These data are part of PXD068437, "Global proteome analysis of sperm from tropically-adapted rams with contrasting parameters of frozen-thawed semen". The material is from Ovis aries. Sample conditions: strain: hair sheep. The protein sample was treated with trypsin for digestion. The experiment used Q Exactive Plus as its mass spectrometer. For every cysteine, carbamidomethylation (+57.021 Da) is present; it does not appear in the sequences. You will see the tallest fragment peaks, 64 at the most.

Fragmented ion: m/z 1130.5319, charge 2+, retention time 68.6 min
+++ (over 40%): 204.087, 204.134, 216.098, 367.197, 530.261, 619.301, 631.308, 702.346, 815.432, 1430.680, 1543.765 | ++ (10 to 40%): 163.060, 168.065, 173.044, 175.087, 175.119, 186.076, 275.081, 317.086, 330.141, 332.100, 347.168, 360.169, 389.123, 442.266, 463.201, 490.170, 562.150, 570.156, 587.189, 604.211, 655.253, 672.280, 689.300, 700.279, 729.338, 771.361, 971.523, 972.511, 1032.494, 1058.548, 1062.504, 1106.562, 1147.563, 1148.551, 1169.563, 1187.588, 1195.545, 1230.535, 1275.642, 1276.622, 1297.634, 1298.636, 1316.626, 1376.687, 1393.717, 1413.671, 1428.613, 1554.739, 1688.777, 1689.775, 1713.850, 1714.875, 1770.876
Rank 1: NTNCGGILNEESGVIATYYGK (99%)
Modified residues: only the fixed ones
Formula: C96H150N26O35S
Calculated monoisotopic mass: 2259.0478 Da
Mass error: +0.7 ppm
Share of listed intensity explained: 54%
Cleavages seen: 17 of 20
Measured neutral mass: 2259.049 Da
Annotated peaks:
| m/z | ion |
|---|---|
| 204.134 | y2 |
| 216.098 | b2 |
| 275.081 | NC internal |
| 330.141 | b3 |
| 332.100 | NCG internal |
| 367.197 | y3 |
| 389.123 | NCGG internal |
| 490.170 | b4 |
| 530.261 | y4 |
| 587.189 | b6-NH3 |
| 604.211 | b6 |
| 631.308 | y5 |
| 700.279 | b7-NH3 |
| 702.346 | y6 |
| 815.432 | y7 |
| 971.523 | y9 |
| 1058.548 | y10 |
| 1187.588 | y11 |
| 1298.636 | y12-H2O |
| 1316.626 | y12 |
| 1428.613 | b14-NH3 |
| 1430.680 | y13 |
| 1543.765 | y14 |
| 1713.850 | y16 |
| 1770.876 | y17 |